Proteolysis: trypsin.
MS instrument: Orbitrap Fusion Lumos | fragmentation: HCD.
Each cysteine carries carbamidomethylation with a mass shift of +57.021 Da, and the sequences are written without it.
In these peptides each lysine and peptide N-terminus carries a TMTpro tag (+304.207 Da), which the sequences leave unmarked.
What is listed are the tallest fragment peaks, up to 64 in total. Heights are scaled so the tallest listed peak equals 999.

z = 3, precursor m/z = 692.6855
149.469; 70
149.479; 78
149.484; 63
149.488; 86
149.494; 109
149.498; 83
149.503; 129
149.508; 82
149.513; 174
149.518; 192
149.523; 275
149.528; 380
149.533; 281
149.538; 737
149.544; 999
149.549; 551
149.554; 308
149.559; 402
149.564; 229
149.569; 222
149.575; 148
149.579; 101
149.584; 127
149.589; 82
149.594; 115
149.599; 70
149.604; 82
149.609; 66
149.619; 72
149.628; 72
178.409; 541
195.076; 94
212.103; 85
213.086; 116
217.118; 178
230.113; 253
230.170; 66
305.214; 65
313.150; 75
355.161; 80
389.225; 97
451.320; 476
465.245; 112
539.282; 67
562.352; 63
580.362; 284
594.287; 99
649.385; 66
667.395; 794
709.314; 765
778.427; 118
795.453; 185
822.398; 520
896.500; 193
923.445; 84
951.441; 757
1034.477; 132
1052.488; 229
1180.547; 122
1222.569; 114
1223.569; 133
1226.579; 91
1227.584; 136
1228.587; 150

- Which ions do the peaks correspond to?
  - cleaved tag, 305.214
- y4-18^2, 389.225
- y1, 451.320
- b1, 465.245
- y2-18, 562.352
- y2, 580.362
- b2, 594.287
- y3-18, 649.385
- y3, 667.395
- b3, 709.314
- y4-17, 778.427
- y4, 795.453
- b4, 822.398
- y5, 896.500
- a5, 923.445
- b5, 951.441
- b6-18, 1034.477
- b6, 1052.488
- b7, 1180.547

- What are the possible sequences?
  CEDLETQTQSEK (almost certain)

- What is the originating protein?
  Podocalyxin (PODXL, O00592), residues 344 to 355.

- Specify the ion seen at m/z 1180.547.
  m/z 1180.547 corresponds to b7, i.e. the first 7 residues (CEDLETQ), charge 1+.

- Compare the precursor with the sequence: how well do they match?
  Theory gives m/z 692.6852; the error is then +0.4 ppm.

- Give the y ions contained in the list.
  y1, y2, y3, y4 and y5.